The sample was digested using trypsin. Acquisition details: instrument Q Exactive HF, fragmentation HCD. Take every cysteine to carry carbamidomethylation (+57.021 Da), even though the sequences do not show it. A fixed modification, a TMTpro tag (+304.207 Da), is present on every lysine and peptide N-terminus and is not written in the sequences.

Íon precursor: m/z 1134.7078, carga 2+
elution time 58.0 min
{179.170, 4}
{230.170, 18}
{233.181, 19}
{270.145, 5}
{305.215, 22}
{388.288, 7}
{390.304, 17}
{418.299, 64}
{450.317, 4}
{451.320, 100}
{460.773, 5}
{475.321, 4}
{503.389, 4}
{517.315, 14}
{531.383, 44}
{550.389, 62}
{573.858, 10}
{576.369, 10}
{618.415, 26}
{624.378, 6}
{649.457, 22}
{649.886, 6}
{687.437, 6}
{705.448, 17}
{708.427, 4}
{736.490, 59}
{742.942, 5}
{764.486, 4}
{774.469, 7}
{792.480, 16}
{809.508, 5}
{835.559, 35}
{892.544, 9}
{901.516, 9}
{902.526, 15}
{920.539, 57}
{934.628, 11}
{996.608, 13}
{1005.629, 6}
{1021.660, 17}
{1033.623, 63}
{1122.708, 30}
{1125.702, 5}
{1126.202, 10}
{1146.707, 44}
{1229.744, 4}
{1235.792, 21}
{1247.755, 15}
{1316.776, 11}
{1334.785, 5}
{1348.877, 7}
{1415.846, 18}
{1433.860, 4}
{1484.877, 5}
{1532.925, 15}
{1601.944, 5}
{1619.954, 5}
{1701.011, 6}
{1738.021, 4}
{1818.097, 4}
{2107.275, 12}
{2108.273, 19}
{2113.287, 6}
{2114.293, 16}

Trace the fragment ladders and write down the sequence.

The precursor ion at m/z 1134.7078 carries charge 2+, so its neutral mass is 2267.401 Da.

For the y series, read from the C-terminus and start from water plus a proton (19.018):
y1 451.320: +432.302 = K(+304.21)
y2 550.389: +99.069 = V
y3 649.457: +99.068 = V
y4 736.490: +87.033 = S
y5 835.559: +99.069 = V
y6 934.628: +99.069 = V
y7 1021.660: +87.032 = S
y8 1122.708: +101.048 = T
y9 1235.792: +113.084 = L/I
y10 1348.877: +113.085 = L/I
y? 1738.021: +389.144 = a stretch of undetermined residues
The last y ion falls 530.39 short of MH+, which corresponds to perhaps L/I + L/I, after taking off the terminal +304.21

b series, reading in from the N-terminus, initial value a proton (1.007):
b1 418.299: +417.292 = L/I with the terminal +304.21
b2 531.383: +113.084 = L/I
b3 618.415: +87.032 = S
b4 705.448: +87.033 = S
b5 792.480: +87.032 = S
b6 920.539: +128.059 = Q
b7 1033.623: +113.084 = L/I
b8 1146.707: +113.084 = L/I
b9 1247.755: +101.048 = T
b10 1334.785: +87.030 = S
b11 1433.860: +99.075 = V
b12 1532.925: +99.065 = V
b13 1619.954: +87.029 = S
b15 1818.097: +198.143 = perhaps V + V
Subtracting water and the last b ion from MH+: 432.30 = K(+304.21)

Peptide: LLSSSQIITSVVSVVK | calculated mass: 2267.396 Da. The mass differences alone cannot distinguish L from I.

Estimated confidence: 0.99
Ions assigned: 451.320 y1 | 550.389 y2 | 649.457 y3 | 736.490 y4 | 835.559 y5 | 934.628 y6 | 1021.660 y7 | 1122.708 y8 | 1235.792 y9 | 1348.877 y10 | 1738.021 y14 | 418.299 b1 | 531.383 b2 | 618.415 b3 | 705.448 b4 | 792.480 b5 | 920.539 b6 | 1033.623 b7 | 1146.707 b8 | 1247.755 b9 | 1334.785 b10 | 1433.860 b11 | 1532.925 b12 | 1619.954 b13 | 1818.097 b15 | 687.437 b4-H2O | 774.469 b5-H2O | 902.526 b6-H2O | 1229.744 b9-H2O | 1316.776 b10-H2O | 1415.846 b11-H2O | 1601.944 b13-H2O | 1701.011 b14-H2O | 390.304 a1 | 503.389 a2 | 764.486 a5 | 892.544 a6 | 1005.629 a7 | 1125.702 precursor-H2O++ | 1126.202 precursor-NH3++ | 305.215 whole tag